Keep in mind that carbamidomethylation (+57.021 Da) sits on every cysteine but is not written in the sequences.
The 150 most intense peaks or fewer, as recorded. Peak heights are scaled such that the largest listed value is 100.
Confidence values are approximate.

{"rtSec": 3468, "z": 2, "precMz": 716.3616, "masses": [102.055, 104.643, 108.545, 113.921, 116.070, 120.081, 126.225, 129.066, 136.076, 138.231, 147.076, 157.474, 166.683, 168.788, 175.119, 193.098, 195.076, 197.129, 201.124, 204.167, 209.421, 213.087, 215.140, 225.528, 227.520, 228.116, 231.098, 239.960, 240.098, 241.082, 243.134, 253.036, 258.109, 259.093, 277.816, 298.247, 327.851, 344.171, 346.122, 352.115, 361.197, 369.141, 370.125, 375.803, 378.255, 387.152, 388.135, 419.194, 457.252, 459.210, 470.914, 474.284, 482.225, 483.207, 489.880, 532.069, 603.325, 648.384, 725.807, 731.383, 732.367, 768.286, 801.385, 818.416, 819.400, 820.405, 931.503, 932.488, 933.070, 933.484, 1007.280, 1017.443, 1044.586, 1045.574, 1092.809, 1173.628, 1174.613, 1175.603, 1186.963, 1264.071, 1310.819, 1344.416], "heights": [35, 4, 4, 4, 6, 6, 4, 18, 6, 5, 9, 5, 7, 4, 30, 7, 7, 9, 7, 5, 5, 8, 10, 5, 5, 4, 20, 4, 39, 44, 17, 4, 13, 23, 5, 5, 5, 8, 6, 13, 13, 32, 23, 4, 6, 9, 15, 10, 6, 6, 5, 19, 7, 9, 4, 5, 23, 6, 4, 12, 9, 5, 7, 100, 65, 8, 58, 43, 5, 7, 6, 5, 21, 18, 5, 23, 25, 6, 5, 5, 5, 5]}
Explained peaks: 175.12 [y1 +R], 361.20 [y2 +W], 474.28 [y3 +L], 603.33 [y4 +E], 732.37 [y5 +Q(deam)], 819.40 [y6 +S], 932.49 [y7 +L], 1045.57 [y8 +L], 1174.61 [y9 +E], 258.11 [b2 +EQ], 387.15 [b3 +E], 344.17 [y2-NH3], 457.25 [y3-NH3], 801.39 [y6-H2O], 240.10 [b2-H2O], 241.08 [b2-NH3], 369.14 [b3-H2O], 370.13 [b3-NH3], 482.23 [b4-H2O], 483.21 [b4-NH3], 102.06 [a1], 201.12 [internal LS], 215.14 [internal EL-CO], 231.10 [internal Q(deam)E-CO], 243.13 [internal EL], 259.09 [internal Q(deam)E], 346.12 [internal SQ(deam)E], 459.21 [internal LSQ(deam)E], 820.41 [y6 M+1], 933.48 [y7 M+1]
Leading candidate: EQELLSQ(deam)ELWR
Reliability: 0.90
Theoretical neutral mass: 1430.7042 Da; Error: +3.1 ppm; Matched intensity: 54%; Backbone bonds with an ion: 9 of 10; Taxon: Homo sapiens; Neutral mass: 1430.709 Da; Order not shown by the fragments: E1-Q2

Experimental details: The sample analysed here came from Homo sapiens. Sample conditions: clinical group: histologically normal; time: adult; material: kidney; extract: basic reversed-phase peptide fractionation; method: basic reversed-phase fractionation, LTQ Orbitrap Velos; fraction: 07. Protease used: trypsin. The spectra were recorded with HCD fragmentation.